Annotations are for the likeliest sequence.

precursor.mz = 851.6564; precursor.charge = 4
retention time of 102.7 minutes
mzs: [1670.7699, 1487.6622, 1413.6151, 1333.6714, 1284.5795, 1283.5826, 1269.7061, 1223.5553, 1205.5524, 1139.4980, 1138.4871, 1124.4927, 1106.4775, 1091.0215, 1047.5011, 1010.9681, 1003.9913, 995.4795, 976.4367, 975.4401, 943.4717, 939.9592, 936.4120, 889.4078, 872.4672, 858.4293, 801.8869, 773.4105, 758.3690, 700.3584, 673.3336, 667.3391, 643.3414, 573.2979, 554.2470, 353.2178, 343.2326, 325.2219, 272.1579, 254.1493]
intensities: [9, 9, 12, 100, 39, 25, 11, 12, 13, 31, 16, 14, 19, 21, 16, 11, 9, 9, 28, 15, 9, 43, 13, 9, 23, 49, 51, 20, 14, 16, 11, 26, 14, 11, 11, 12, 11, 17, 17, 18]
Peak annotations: y5 at 573.2979, y11^2 at 643.3414, y13^2 +DD at 758.3690, y14^2 +S at 801.8869, y15^2 +L at 858.4293, y16^2 +Y at 939.9592, y17^2 +Q at 1003.9913, y18^2 +S at 1047.5011, y19^2 +S at 1091.0215, b8 at 936.4120, b10 +ST at 1124.4927, b11 +V at 1223.5553, y17-NH3^2 at 995.4795, b10-H2O at 1106.4775, b11-H2O at 1205.5524
Assignment: VNNDHINESTVSSQYLSDDNELSLRPATER [90%]
Formula: C140H223N43O56
Theoretical neutral mass: 3402.5924 Da
Precursor error: +1.2 ppm
Bonds covered: 11 of 29
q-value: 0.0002

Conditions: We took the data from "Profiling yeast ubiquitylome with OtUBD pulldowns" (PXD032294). The analysed material came from Saccharomyces cerevisiae. Experimental condition: material: whole cell lysate, affinity pulldown eluate; medium: YPD; time: mid-exponential phase. Digestion of the proteins employed trypsin. The measurements were made on Q Exactive.